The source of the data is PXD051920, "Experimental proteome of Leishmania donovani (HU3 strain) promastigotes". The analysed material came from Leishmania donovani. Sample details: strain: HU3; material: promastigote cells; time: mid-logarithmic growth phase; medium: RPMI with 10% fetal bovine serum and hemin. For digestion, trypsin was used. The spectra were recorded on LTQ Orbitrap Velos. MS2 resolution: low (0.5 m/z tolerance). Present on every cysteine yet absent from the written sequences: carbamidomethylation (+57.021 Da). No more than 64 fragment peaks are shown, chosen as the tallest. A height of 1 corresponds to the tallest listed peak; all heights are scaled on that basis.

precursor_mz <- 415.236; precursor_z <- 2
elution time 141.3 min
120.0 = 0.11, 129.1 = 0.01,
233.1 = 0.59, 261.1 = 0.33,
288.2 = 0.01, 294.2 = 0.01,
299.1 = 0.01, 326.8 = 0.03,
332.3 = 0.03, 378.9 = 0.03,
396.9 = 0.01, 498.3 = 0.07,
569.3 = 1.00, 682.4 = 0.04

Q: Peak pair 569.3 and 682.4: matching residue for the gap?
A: The distance between the peaks is 113.1, which fits the residue mass of leucine or isoleucine (L/I), 113.1.

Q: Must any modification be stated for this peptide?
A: No modifications to list.

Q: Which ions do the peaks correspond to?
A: a2 233.1; b2 261.1; y2 294.2; b3 332.3; y4 498.3; y5 569.3; y6 682.4

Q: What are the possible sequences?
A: FLAGFFK
Estimated probability: 99%

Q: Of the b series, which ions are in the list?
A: b2 and b3.